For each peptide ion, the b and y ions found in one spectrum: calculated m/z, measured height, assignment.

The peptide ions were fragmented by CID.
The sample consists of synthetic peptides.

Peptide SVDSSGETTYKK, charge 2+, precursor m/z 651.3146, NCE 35
<peaks>
187.108; 2 b2
275.208; 3 y2
302.135; 9 b3
389.167; 2 b4
438.271; 5 y3
457.235; 3 y8 2+
476.199; 2 b5
500.751; 36 y9 2+
539.319; 7 y4
558.264; 100 y10 2+
607.799; 5 y11 2+
640.366; 16 y5
662.263; 2 b7
763.310; 1 b8
769.409; 6 y6
826.430; 35 y7
864.358; 1 b9
913.463; 23 y8
1000.495; 32 y9
1027.422; 3 b10
1115.521; 58 y10
1155.516; 2 b11
</peaks>

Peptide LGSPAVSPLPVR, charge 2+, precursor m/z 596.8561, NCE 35
<peaks>
258.145; 2 b3
355.198; 3 b4
371.240; 9 y3
426.235; 6 b5
468.287; 64 y9 2+
484.324; 2 y4
511.803; 15 y10 2+
525.303; 43 b6
540.314; 1 y11 2+
581.377; 28 y5
612.335; 6 b7
668.409; 100 y6
709.388; 1 b8
767.477; 26 y7
822.472; 6 b9
838.515; 5 y8
935.567; 7 y9
1018.593; 2 b11
</peaks>

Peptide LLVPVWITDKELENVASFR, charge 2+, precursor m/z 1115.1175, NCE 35
<peaks>
409.219; 3 y3
423.297; 1 b4
480.257; 2 y4
522.365; 2 b5
579.325; 3 y5
693.368; 8 y6
704.857; 1 y12 2+
708.444; 3 b6
821.528; 3 b7
822.410; 7 y7
825.959; 2 b14 2+
854.439; 11 y14 2+
903.973; 1 y15 2+
911.011; 1 b16 2+
935.495; 9 y8
952.499; 100 y16 2+
954.527; 1 b17 2+
1002.033; 15 y17 2+
1037.603; 3 b9
1058.575; 2 y18 2+
1064.537; 12 y9
1192.632; 25 y10
1294.741; 3 b11
1307.659; 9 y11
1407.825; 4 b12
1408.707; 27 y12
1521.791; 15 y13
1536.867; 3 b13
1707.870; 9 y14
1806.938; 2 y15
1903.991; 11 y16
</peaks>

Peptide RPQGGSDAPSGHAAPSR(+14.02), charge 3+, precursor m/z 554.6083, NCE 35
<peaks>
189.135; 2 y1
254.161; 1 b2
326.680; 9 y6 2+
355.191; 5 y7 2+
373.219; 8 y3
385.183; 3 b8 2+
398.707; 4 y8 2+
433.709; 2 b9 2+
444.257; 20 y4
447.233; 17 y9 2+
477.225; 3 b10 2+
482.752; 100 y10 2+
496.263; 1 b5
515.294; 24 y5
540.265; 1 y11 2+
574.266; 17 b12 2+
609.784; 15 b13 2+
645.303; 10 b14 2+
652.353; 6 y6
693.829; 1 b15 2+
698.322; 61 b7
709.374; 4 y7
737.345; 3 b16 2+
753.358; 3 y16 2+
769.359; 14 b8
796.406; 4 y8
893.459; 2 y9
953.444; 2 b10
1010.465; 7 b11
</peaks>

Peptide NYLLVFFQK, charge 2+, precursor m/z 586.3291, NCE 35
<peaks>
275.171; 3 y2
278.114; 35 b2
391.198; 71 b3
422.240; 22 y3
447.776; 4 y7 2+
504.282; 49 b4
529.308; 12 y8 2+
569.308; 91 y4
603.350; 27 b5
668.377; 80 y5
750.419; 18 b6
781.461; 83 y6
894.545; 100 y7
897.487; 14 b7
1025.546; 20 b8
</peaks>

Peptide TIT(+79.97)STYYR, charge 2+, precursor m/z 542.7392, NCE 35
<peaks>
175.119; 3 y1
215.139; 27 b2
338.182; 14 y2
396.153; 34 b3
435.673; 1 y6 2+
483.185; 3 b4
492.215; 5 y7 2+
501.246; 23 y3
584.233; 3 b5
602.293; 19 y4
689.325; 26 y5
870.339; 100 y6
</peaks>

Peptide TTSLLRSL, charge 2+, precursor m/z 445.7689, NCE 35
<peaks>
132.102; 2 y1
203.103; 35 b2
219.134; 12 y2
290.135; 2 b3
344.721; 5 y6 2+
375.235; 20 y3
380.222; 14 b7 2+
395.245; 2 y7 2+
403.219; 9 b4
488.319; 35 y4
516.303; 5 b5
601.403; 14 y5
672.404; 15 b6
688.435; 100 y6
759.436; 6 b7
789.483; 1 y7
</peaks>

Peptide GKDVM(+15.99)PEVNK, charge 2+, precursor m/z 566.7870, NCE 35
<peaks>
489.267; 50 y4
547.254; 50 b5
586.320; 100 y5
947.450; 50 y8
</peaks>

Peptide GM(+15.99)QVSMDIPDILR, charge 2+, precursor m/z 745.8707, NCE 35
<peaks>
288.203; 6 y2
333.123; 6 b3
401.287; 3 y3
432.191; 15 b4
516.314; 4 y4
519.223; 4 b5
613.367; 100 y5
643.842; 12 y11 2+
650.264; 10 b6
717.360; 3 y12 2+
726.451; 14 y6
765.291; 6 b7
841.478; 25 y7
878.375; 56 b8
972.518; 15 y8
1059.550; 53 y9
1090.454; 1 b10
1158.619; 8 y10
1203.538; 7 b11
1286.677; 4 y11
1316.622; 6 b12
</peaks>

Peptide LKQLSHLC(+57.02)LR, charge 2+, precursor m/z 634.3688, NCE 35
<peaks>
242.186; 16 b2
285.684; 5 b5 2+
288.203; 4 y2
349.692; 2 y5 2+
354.214; 1 b6 2+
370.245; 27 b3
393.208; 4 y6 2+
410.756; 1 b7 2+
448.234; 40 y3
449.750; 9 y7 2+
483.329; 19 b4
513.779; 49 y8 2+
547.313; 5 b9 2+
561.318; 40 y4
570.361; 29 b5
577.827; 69 y9 2+
698.377; 55 y5
707.420; 18 b6
785.409; 100 y6
820.504; 19 b7
898.493; 79 y7
980.535; 5 b8
1026.551; 80 y8
1093.619; 14 b9
</peaks>

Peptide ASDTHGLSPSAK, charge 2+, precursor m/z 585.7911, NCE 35
<peaks>
218.150; 3 y2
274.103; 2 b3
305.182; 4 y3
330.190; 1 y7 2+
375.151; 7 b4
398.719; 29 y8 2+
402.235; 31 y4
449.243; 46 y9 2+
477.220; 2 b10 2+
489.267; 37 y5
506.757; 28 y10 2+
512.210; 27 b5
550.273; 21 y11 2+
569.231; 12 b6
602.351; 13 y6
659.372; 100 y7
682.315; 24 b7
769.348; 24 b8
796.431; 34 y8
866.400; 2 b9
897.479; 6 y9
953.432; 4 b10
1012.506; 4 y10
1024.469; 14 b11
</peaks>